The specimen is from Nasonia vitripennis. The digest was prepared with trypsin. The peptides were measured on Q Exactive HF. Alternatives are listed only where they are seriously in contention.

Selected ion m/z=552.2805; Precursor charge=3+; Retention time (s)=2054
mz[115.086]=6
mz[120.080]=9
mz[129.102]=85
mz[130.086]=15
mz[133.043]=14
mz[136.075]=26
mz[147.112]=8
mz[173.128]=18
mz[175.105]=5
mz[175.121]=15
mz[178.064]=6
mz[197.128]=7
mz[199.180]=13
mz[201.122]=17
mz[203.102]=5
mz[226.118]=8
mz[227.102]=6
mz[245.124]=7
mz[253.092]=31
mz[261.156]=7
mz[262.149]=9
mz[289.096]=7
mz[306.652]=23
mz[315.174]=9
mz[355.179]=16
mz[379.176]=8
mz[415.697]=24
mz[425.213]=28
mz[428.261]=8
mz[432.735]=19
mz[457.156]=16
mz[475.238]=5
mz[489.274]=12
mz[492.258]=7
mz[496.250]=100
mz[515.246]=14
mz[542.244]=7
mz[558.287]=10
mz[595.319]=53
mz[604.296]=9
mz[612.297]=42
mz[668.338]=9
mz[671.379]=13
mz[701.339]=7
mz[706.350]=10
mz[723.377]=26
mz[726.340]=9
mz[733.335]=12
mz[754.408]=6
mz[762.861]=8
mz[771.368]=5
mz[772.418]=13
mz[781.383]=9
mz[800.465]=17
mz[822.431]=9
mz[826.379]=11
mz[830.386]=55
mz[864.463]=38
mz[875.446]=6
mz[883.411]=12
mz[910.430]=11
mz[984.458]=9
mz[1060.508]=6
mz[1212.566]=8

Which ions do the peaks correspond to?
133.043 is imm(C(cam)), 136.075 is imm(Y), 173.128 is a2, 175.121 is y1, 201.122 is b2, 245.124 is y2-NH3, 262.149 is y2, 425.213 is y3, 496.250 is y4, 558.287 is b5, 595.319 is y5, 706.350 is y6-NH3, 723.377 is y6, 754.408 is b7-H2O, 762.861 is y13-NH3²⁺, 771.368 is y13²⁺, 772.418 is b7, 883.411 is y7, 984.458 is y8, 1060.508 is b9, 1212.566 is y10

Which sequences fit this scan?
LSNKDITC[Carbamidomethyl]QVAYSR
P(correct): 0.99
Close rivals: none

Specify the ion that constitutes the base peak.
m/z 496.250 corresponds to y4, i.e. the last 4 residues (AYSR), charge 1+.

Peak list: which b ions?
b2, b5, b7 and b9.

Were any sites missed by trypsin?
The count is 1, after K4.